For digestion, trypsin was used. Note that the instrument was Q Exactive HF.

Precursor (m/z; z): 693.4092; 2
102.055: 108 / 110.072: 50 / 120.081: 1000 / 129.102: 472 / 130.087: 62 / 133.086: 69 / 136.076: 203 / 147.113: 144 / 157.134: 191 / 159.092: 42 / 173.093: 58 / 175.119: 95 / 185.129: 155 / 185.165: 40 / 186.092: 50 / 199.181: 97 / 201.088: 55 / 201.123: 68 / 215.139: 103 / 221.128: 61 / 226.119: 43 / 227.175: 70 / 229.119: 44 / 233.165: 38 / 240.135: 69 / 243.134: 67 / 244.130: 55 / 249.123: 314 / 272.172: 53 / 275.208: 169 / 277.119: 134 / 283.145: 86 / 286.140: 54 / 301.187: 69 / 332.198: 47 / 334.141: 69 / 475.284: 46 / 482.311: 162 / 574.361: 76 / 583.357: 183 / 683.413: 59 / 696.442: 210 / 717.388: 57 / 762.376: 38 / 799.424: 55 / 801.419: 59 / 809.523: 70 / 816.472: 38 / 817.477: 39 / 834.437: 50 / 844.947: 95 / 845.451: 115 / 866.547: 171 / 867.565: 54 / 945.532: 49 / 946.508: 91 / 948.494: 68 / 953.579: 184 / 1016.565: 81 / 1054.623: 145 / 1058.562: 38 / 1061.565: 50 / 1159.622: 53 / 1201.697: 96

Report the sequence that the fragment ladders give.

Precursor (2+) at m/z 693.4092: neutral mass 1384.804 Da.

y-ion series, C-terminus onward, starting at 19.018 (water plus a proton):
y1 175.119: +156.101 = R
y2 272.172: +97.053 = P
y4 482.311: +210.139 = maybe L/I + P; order not shown
y5 583.357: +101.046 = T
y6 696.442: +113.085 = L/I
y7 809.523: +113.081 = L/I
y8 866.547: +57.024 = G
y9 953.579: +87.032 = S
y10 1054.623: +101.044 = T
y11 1201.697: +147.074 = F
Taking the last y ion from MH+ leaves 184.11 = maybe A + L/I; order not shown

b ions, from the N-terminus, starting at a proton (1.007):
b2 185.129: +184.122 = maybe A + L/I; order not shown
b3 332.198: +147.069 = F

So far the sequence reads <184.122>FTSGLLT<210.139>PR, with masses in place of the unread parts. Read L as L or I.

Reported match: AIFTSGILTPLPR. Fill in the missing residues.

184.122: AI, 184.121 by calculation
210.139: PL, 210.137 by calculation
The peptide's calculated mass is 1384.808 Da.

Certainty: 99%
Fragment annotation: 120.08 -> F immonium; 157.13 -> a(2); 175.12 -> y(1); 185.13 -> b(2); 272.17 -> y(2); 332.20 -> b(3); 482.31 -> y(4); 583.36 -> y(5); 696.44 -> y(6); 809.52 -> y(7); 866.55 -> y(8); 953.58 -> y(9); 1054.62 -> y(10); 1201.70 -> y(11)